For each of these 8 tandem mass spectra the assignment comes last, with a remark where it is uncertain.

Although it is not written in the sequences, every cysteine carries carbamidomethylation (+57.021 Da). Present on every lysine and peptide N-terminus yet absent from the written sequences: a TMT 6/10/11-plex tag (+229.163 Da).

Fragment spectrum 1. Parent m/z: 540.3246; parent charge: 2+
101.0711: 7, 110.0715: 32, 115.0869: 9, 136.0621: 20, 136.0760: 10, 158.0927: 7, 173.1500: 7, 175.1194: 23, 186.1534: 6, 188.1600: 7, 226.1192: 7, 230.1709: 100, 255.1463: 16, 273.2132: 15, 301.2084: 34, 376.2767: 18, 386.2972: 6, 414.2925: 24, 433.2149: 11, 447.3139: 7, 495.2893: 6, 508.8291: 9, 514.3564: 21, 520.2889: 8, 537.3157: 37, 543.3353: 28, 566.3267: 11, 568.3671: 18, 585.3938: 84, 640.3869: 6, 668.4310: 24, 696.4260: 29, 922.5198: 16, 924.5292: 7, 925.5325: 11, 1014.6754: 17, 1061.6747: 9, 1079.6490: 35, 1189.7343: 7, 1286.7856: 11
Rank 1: ALEPPAPR (80%)
Measured neutral mass: 1078.635 Da
Identified fragments:
101.0711: 7 = ?, 110.0715: 32 = ?, 115.0869: 9 = ?, 136.0621: 20 = ?, 136.0760: 10 = ?, 158.0927: 7 = y1-NH3, 173.1500: 7 = ?, 175.1194: 23 = y1, 186.1534: 6 = ?, 188.1600: 7 = ?, 226.1192: 7 = ?, 230.1709: 100 = intact tag, 255.1463: 16 = y2-NH3, 273.2132: 15 = a1, 301.2084: 34 = b1, 376.2767: 18 = ?, 386.2972: 6 = a2, 414.2925: 24 = b2, 433.2149: 11 = ?, 447.3139: 7 = ?, 495.2893: 6 = ?, 508.8291: 9 = ?, 514.3564: 21 = ?, 520.2889: 8 = y5-NH3, 537.3157: 37 = y5, 543.3353: 28 = b3, 566.3267: 11 = ?, 568.3671: 18 = ?, 585.3938: 84 = ?, 640.3869: 6 = b4, 668.4310: 24 = ?, 696.4260: 29 = ?, 922.5198: 16 = ?, 924.5292: 7 = ?, 925.5325: 11 = ?, 1014.6754: 17 = ?, 1061.6747: 9 = ?, 1079.6490: 35 = precursor, 1189.7343: 7 = ?, 1286.7856: 11 = ?

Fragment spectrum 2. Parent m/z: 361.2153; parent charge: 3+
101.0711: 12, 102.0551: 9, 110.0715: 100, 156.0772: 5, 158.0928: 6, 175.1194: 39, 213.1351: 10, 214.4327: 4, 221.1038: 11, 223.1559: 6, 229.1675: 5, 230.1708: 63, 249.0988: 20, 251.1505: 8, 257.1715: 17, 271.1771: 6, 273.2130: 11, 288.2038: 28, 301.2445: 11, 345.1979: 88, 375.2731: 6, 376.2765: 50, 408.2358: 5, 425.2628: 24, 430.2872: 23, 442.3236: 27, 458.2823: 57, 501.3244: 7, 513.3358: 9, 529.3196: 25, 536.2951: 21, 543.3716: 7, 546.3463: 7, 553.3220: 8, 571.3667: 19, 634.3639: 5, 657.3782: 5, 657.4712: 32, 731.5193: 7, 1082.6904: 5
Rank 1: DLAQHLR (90%)
PTMs: only the fixed ones
Calculated monoisotopic mass: 1080.6243 Da
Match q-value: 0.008
Protein match: Zinc finger protein 414 (ZNF414, Q96IQ9)
Location: 125-131
Protein's organism: Homo sapiens
Measured neutral mass: 1080.624 Da
Identified fragments:
101.0711: 12 = imm(Q), 102.0551: 9 = ?, 110.0715: 100 = imm(H), 156.0772: 5 = ?, 158.0928: 6 = y1-NH3, 175.1194: 39 = y1, 213.1351: 10 = y3^2, 214.4327: 4 = ?, 221.1038: 11 = ?, 223.1559: 6 = int HL-CO, 229.1675: 5 = ?, 230.1708: 63 = intact tag, 249.0988: 20 = ?, 251.1505: 8 = int HL, 257.1715: 17 = ?, 271.1771: 6 = y2-NH3, 273.2130: 11 = ?, 288.2038: 28 = y2, 301.2445: 11 = ?, 345.1979: 88 = b1, 375.2731: 6 = ?, 376.2765: 50 = ?, 408.2358: 5 = y3-NH3, 425.2628: 24 = y3, 430.2872: 23 = a2, 442.3236: 27 = ?, 458.2823: 57 = b2, 501.3244: 7 = a3, 513.3358: 9 = ?, 529.3196: 25 = b3, 536.2951: 21 = y4-NH3, 543.3716: 7 = ?, 546.3463: 7 = ?, 553.3220: 8 = y4, 571.3667: 19 = ?, 634.3639: 5 = ?, 657.3782: 5 = b4, 657.4712: 32 = ?, 731.5193: 7 = ?, 1082.6904: 5 = ?

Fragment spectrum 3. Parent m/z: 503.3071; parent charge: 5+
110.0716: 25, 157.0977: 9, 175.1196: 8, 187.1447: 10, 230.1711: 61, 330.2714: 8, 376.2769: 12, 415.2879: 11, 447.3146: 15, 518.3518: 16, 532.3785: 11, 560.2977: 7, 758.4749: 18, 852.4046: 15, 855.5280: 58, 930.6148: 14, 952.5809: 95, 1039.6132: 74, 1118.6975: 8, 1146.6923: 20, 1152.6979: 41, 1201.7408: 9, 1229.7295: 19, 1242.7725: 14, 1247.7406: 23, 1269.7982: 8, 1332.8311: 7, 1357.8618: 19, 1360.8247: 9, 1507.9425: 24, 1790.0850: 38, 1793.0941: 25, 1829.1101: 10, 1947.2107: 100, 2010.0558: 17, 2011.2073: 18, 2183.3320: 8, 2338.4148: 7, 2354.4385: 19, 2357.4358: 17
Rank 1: unassigned
Measured neutral mass: 2511.499 Da

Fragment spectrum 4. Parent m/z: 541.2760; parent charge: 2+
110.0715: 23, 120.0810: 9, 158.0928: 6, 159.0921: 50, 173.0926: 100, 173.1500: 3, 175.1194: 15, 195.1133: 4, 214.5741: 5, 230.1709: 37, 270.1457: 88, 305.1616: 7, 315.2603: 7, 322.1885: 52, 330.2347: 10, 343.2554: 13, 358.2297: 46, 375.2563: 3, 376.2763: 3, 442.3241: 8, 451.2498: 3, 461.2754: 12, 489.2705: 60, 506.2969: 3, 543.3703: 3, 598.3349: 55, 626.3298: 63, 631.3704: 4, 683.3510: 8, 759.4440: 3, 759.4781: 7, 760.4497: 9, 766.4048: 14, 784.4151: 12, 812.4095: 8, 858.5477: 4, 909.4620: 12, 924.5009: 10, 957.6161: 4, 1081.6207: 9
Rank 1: none found
Measured neutral mass: 1080.537 Da

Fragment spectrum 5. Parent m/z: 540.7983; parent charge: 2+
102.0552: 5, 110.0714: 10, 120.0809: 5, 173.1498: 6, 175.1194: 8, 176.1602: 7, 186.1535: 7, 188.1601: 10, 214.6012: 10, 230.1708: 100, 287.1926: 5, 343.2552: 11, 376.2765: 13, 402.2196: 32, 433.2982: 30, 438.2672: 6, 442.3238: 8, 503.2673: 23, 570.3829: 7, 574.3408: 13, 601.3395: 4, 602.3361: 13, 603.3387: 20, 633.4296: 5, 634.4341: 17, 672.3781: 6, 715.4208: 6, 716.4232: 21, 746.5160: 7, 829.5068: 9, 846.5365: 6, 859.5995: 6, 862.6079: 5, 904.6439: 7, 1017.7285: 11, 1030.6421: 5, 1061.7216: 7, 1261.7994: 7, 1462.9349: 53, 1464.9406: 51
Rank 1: LEEAFSR (50%)
Measured neutral mass: 1079.582 Da
Identified fragments:
102.0552: 5 = imm(E), 110.0714: 10 = ?, 120.0809: 5 = imm(F), 173.1498: 6 = ?, 175.1194: 8 = y1, 176.1602: 7 = ?, 186.1535: 7 = ?, 188.1601: 10 = ?, 214.6012: 10 = ?, 230.1708: 100 = intact tag, 287.1926: 5 = ?, 343.2552: 11 = b1, 376.2765: 13 = ?, 402.2196: 32 = ?, 433.2982: 30 = ?, 438.2672: 6 = ?, 442.3238: 8 = ?, 503.2673: 23 = ?, 570.3829: 7 = ?, 574.3408: 13 = ?, 601.3395: 4 = b3, 602.3361: 13 = ?, 603.3387: 20 = ?, 633.4296: 5 = ?, 634.4341: 17 = ?, 672.3781: 6 = b4, 715.4208: 6 = ?, 716.4232: 21 = ?, 746.5160: 7 = ?, 829.5068: 9 = ?, 846.5365: 6 = ?, 859.5995: 6 = ?, 862.6079: 5 = ?, 904.6439: 7 = ?, 1017.7285: 11 = ?, 1030.6421: 5 = ?, 1061.7216: 7 = ?, 1261.7994: 7 = ?, 1462.9349: 53 = ?, 1464.9406: 51 = ?

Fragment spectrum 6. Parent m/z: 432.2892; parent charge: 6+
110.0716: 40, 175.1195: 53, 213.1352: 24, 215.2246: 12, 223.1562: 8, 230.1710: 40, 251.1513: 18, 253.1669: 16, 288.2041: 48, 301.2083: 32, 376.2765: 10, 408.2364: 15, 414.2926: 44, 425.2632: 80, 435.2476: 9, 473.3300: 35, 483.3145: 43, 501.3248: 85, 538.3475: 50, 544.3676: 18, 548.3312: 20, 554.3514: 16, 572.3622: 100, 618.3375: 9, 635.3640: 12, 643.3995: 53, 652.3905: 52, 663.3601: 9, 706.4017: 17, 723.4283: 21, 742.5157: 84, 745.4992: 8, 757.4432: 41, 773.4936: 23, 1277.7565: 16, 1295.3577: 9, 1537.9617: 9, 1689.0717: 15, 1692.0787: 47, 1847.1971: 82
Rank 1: GKKYKPLDLRPK (60%)
Measured neutral mass: 2587.692 Da
Identified fragments:
110.0716: 40 = ?, 175.1195: 53 = ?, 213.1352: 24 = ?, 215.2246: 12 = ?, 223.1562: 8 = ?, 230.1710: 40 = intact tag, 251.1513: 18 = ?, 253.1669: 16 = ?, 288.2041: 48 = ?, 301.2083: 32 = ?, 376.2765: 10 = y1, 408.2364: 15 = ?, 414.2926: 44 = ?, 425.2632: 80 = ?, 435.2476: 9 = ?, 473.3300: 35 = y2, 483.3145: 43 = ?, 501.3248: 85 = ?, 538.3475: 50 = ?, 544.3676: 18 = ?, 548.3312: 20 = ?, 554.3514: 16 = ?, 572.3622: 100 = ?, 618.3375: 9 = ?, 635.3640: 12 = ?, 643.3995: 53 = ?, 652.3905: 52 = ?, 663.3601: 9 = ?, 706.4017: 17 = ?, 723.4283: 21 = ?, 742.5157: 84 = y4, 745.4992: 8 = ?, 757.4432: 41 = ?, 773.4936: 23 = ?, 1277.7565: 16 = ?, 1295.3577: 9 = ?, 1537.9617: 9 = ?, 1689.0717: 15 = ?, 1692.0787: 47 = ?, 1847.1971: 82 = b8

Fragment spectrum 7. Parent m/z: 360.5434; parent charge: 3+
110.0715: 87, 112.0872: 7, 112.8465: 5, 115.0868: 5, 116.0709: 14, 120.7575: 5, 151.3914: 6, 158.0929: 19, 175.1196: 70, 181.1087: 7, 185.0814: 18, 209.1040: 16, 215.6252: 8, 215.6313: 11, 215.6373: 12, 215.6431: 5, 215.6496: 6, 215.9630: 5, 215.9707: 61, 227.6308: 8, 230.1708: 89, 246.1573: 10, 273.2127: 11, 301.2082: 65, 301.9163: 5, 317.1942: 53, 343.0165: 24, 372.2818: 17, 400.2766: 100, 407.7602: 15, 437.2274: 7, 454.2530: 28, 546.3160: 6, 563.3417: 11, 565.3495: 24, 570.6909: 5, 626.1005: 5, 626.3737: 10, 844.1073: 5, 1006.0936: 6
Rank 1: AVPEHAAR (90%)
PTMs: only the fixed ones
Calculated monoisotopic mass: 1078.6086 Da
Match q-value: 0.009
Protein match: Dynactin subunit 3 (DCTN3, O75935)
Location: 118-125
Protein's organism: Homo sapiens
Measured neutral mass: 1078.608 Da
Identified fragments:
110.0715: 87 = imm(H), 112.0872: 7 = imm(R-NH3), 112.8465: 5 = ?, 115.0868: 5 = ?, 116.0709: 14 = ?, 120.7575: 5 = ?, 151.3914: 6 = ?, 158.0929: 19 = y1-NH3, 175.1196: 70 = y1, 181.1087: 7 = int HA-CO, 185.0814: 18 = ?, 209.1040: 16 = int HA, 215.6252: 8 = ?, 215.6313: 11 = ?, 215.6373: 12 = ?, 215.6431: 5 = ?, 215.6496: 6 = ?, 215.9630: 5 = ?, 215.9707: 61 = ?, 227.6308: 8 = y4^2, 230.1708: 89 = intact tag, 246.1573: 10 = y2, 273.2127: 11 = a1, 301.2082: 65 = b1, 301.9163: 5 = ?, 317.1942: 53 = y3, 343.0165: 24 = ?, 372.2818: 17 = a2, 400.2766: 100 = b2, 407.7602: 15 = ?, 437.2274: 7 = y4-NH3, 454.2530: 28 = y4, 546.3160: 6 = ?, 563.3417: 11 = ?, 565.3495: 24 = ?, 570.6909: 5 = ?, 626.1005: 5 = ?, 626.3737: 10 = b4, 844.1073: 5 = ?, 1006.0936: 6 = ?

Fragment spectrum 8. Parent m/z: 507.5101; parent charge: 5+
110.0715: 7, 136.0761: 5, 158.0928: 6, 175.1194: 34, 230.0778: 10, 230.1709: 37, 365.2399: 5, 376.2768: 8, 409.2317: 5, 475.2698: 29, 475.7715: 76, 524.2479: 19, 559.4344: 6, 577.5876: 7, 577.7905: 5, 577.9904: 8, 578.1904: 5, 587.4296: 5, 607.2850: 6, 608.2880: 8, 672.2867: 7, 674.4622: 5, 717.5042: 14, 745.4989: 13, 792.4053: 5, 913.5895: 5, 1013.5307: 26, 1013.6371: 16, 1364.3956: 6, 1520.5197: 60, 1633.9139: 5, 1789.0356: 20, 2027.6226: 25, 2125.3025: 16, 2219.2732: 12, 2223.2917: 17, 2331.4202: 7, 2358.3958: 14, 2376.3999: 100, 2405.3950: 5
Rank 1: no reliable match
Measured neutral mass: 2532.514 Da

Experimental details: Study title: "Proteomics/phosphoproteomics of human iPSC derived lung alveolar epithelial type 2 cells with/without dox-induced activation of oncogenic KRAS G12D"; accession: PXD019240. Sample species: Homo sapiens. The protein sample was treated with trypsin for digestion. Instrument used: Q Exactive HF-X. Peaks come from MaxQuant's processed lists, in which most multiply charged fragments are given as 1+.